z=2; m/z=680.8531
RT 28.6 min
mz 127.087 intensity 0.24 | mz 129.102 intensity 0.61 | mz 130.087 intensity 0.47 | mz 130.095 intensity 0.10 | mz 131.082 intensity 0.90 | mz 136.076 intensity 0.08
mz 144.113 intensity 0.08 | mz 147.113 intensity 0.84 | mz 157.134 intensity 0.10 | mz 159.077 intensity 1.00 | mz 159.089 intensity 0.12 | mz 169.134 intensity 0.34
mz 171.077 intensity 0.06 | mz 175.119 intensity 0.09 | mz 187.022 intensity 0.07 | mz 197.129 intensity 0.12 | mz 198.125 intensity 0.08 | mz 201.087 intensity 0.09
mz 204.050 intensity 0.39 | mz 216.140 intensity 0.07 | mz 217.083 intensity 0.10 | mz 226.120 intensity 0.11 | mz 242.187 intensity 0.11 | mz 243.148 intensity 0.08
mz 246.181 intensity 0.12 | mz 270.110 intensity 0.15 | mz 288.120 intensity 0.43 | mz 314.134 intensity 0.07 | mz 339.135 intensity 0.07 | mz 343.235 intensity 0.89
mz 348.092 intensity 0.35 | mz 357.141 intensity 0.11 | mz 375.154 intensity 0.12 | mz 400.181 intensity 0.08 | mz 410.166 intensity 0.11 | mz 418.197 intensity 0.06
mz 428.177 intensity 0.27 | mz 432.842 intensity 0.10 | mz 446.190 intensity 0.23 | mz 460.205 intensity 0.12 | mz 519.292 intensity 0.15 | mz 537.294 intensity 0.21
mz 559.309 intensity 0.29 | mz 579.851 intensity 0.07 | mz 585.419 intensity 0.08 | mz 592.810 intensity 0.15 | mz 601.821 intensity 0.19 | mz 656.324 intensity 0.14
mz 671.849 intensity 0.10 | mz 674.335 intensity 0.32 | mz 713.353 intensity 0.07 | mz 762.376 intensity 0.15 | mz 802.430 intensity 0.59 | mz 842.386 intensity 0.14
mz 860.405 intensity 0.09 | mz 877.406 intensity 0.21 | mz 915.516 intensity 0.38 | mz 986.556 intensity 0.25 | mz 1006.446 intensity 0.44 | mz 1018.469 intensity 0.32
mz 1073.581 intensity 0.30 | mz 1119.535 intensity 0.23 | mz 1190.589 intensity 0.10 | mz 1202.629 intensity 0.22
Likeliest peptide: SAESALKDSQ(+0.98)PVK
ID confidence: fairly confident
Modified residues: deamidation on Q10
Monoisotopic mass: 1359.6882 Da
Precursor error: +2.5 ppm
Matched intensity: 72%
Bonds covered: 10 of 12
Observed mass: 1359.692 Da
Order not shown by the fragments: S1-A2, S9-Q10
Explained peaks:
y1 147.113
y2 246.181
y3 343.235
y5 559.309
y6 674.335
y7 802.430
y8 915.516
y9 986.556
y10 1073.581
y10++ 537.294
y11 1202.629
y11++ 601.821
b2 159.077
b3 288.120
b4 375.154
b5 446.190
b10 1018.469
y1-H2O 129.102
y1-NH3 130.087
y6-H2O 656.324
y11-H2O++ 592.810
b3-H2O 270.110
b4-H2O 357.141
b5-H2O 428.177
a2 131.082
a5 418.197
parent-H2O++ 671.849
int(PV-CO) 169.134
int(PV) 197.129
int(AE) 201.087
int(ES) 217.083
int(LK) 242.187
int(SQ(+0.98)P) 314.134
int(KDSQ(+0.98)) 460.205

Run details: The sample was digested using trypsin.